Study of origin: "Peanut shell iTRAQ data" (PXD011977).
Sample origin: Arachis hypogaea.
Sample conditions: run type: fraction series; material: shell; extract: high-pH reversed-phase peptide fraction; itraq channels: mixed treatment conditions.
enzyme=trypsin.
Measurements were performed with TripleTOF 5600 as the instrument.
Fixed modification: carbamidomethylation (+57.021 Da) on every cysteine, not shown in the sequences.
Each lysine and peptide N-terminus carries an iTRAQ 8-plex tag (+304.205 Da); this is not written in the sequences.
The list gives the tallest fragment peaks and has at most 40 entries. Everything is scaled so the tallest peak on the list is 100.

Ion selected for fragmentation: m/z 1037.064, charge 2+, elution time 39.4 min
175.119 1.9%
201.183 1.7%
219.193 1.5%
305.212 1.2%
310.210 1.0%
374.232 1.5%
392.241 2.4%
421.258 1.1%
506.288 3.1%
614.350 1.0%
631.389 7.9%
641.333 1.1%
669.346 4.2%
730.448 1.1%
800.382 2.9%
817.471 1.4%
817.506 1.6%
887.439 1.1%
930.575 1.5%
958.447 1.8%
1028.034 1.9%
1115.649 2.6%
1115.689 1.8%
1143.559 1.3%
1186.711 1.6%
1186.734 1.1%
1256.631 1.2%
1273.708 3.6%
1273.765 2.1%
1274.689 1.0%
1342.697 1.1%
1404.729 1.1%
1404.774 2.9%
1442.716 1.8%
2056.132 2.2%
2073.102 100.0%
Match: SNYMSAGQISVPIVFR (0.99)
Modified residues: only the fixed ones
Chemical formula: C86[13C]7H149N24[15N]O26S
Cleavages seen: 12 of 15
Measured neutral mass: 2072.113 Da
What each peak is:
175.119 → y1
421.258 → y3
631.389 → y5
730.448 → y6
817.506 → y7
930.575 → y8
1115.649 → y10
1186.711 → y11
1273.708 → y12
1404.774 → y13
392.241 → b1
506.288 → b2
669.346 → b3
800.382 → b4
887.439 → b5
958.447 → b6
1143.559 → b8
1256.631 → b9
1442.716 → b11
1028.034 → parent-H2O²⁺
2073.102 → parent
310.210 → internal VPI
305.212 → tag ion